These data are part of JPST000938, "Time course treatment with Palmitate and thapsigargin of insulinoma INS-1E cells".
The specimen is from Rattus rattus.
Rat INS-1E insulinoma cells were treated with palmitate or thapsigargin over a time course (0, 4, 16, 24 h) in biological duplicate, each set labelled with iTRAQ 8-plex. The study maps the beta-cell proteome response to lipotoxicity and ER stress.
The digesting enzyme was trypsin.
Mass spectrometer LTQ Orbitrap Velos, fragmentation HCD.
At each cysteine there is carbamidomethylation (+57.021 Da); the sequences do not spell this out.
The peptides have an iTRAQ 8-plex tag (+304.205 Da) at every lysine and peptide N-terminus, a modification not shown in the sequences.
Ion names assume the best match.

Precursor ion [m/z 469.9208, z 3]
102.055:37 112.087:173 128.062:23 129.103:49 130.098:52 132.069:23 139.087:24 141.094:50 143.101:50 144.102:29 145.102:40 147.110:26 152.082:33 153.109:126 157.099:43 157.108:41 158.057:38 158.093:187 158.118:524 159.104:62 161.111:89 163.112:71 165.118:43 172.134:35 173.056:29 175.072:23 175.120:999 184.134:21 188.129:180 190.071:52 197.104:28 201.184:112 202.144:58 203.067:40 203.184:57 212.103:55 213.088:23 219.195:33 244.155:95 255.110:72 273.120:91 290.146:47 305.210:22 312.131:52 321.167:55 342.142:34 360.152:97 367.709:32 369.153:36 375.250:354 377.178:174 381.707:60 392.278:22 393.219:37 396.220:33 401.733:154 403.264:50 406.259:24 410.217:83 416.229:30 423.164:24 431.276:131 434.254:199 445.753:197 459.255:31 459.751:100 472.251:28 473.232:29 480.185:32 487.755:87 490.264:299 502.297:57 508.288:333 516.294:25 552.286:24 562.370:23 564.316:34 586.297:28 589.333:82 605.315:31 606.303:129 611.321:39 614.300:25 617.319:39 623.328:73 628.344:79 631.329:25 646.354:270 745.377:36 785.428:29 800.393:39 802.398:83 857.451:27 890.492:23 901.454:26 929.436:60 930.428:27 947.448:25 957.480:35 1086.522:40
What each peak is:
175.120	y1
290.146	y2
377.178	y3
490.264	y4
589.333	y5
646.354	y6
401.733	y7^2
487.755	y9^2
434.254	b1
606.303	b3
381.707	b4^2
410.217	b5^2
459.751	b6^2
516.294	b7^2
617.319	b9^2
157.108	y1-H2O
158.093	y1-NH3
273.120	y2-NH3
360.152	y3-NH3
472.251	y4-H2O
473.232	y4-NH3
628.344	y6-H2O
785.428	y7-NH3
393.219	y7-NH3^2
957.480	y9-NH3
745.377	b4-NH3
802.398	b5-NH3
406.259	a1
129.103	int(GV-CO)
157.099	int(GV)
173.056	int(GD)
175.072	int(SD-CO)
203.067	int(SD)
102.055	imm E
112.087	imm R-NH3
305.210	whole tag
Rank 1: EGDRGVISDR
Chance of being right: 0.99
Formula: C50[13C]7H98N19[15N]O21; Theoretical neutral mass: 1406.7421 Da; Explained intensity: 49%; Bond coverage: 8 of 9; Order taken from the database: G2-D3